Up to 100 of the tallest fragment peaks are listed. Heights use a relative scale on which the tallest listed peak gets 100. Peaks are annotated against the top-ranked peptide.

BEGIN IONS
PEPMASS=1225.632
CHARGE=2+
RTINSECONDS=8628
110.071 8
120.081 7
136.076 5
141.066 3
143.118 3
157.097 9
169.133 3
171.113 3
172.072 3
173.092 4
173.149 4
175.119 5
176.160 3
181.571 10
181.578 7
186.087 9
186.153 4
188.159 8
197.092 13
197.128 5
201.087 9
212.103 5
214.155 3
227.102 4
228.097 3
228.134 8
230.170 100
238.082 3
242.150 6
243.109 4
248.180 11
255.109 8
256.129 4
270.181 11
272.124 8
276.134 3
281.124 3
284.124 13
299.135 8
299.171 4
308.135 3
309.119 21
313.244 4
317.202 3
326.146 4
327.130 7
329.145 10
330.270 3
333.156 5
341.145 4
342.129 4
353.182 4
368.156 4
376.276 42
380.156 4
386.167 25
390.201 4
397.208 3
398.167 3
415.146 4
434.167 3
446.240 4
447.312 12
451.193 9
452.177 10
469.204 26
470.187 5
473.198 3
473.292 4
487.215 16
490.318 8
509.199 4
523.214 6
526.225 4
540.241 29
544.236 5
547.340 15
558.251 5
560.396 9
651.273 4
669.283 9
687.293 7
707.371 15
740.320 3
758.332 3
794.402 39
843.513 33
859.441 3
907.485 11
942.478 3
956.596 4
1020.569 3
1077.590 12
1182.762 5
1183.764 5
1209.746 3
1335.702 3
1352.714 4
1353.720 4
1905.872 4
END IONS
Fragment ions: 376.276 y1 +K[TMT6plex] | 490.318 y2 +N | 547.340 y3 +G | 707.371 y4 +C[Carbamidomethyl] | 794.402 y5 +S | 907.485 y6 +I | 1020.569 y7 +L | 1077.590 y8 +G | 1352.714 y10 +QF | 329.145 b3 +[Acetyl]-TAN | 386.167 b4 +G | 487.215 b5 +T | 558.251 b6 +A | 687.293 b7 +E | 758.332 b8 +A | 473.292 y2-NH3 | 1335.702 y10-NH3 | 197.092 b2-H2O | 368.156 b4-H2O | 469.204 b5-H2O | 470.187 b5-NH3 | 540.241 b6-H2O | 669.283 b7-H2O | 740.320 b8-H2O | 243.109 internal ANG | 272.124 internal AEA | 299.171 internal AVQ | 333.156 internal QFG | 446.240 internal IQFG | 120.081 immonium F | 230.170 tag ion | 1353.720 y10 M+1
Match: [Acetyl]-TANGTAEAVQIQFGLISC[Carbamidomethyl]GNK[TMT6plex] - confident, 99%
Modifications: acetylation on the N-terminus, carbamidomethylation on C18 and a TMT 6/10/11-plex tag on K21 | Formula: C102[13C]4H173N28[15N]O35S | Theoretical neutral mass: 2449.2474 Da | Explained intensity: 53% | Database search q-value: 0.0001 | Protein match: Fascin (Fscn1, Q61553) | Precursor neutral mass: 2449.249 Da | Residues the ladder does not order: T1-N3, V9-I11, Q12-F13

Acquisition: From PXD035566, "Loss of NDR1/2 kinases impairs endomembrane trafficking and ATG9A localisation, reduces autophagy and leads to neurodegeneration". The origin of the sample is Mus musculus. Experimental condition: strain: C57BL/6J background; material: hippocampus; time: postnatal day 20; extract: total proteome (phospho-enrichment flow-through), high-pH reversed-phase fraction; tmt mix: 5 control and 5 Ndr1/2 double knockout hippocampi; fraction: high-pH fraction 4. For digestion, trypsin was used. Setup: Orbitrap Eclipse, HCD.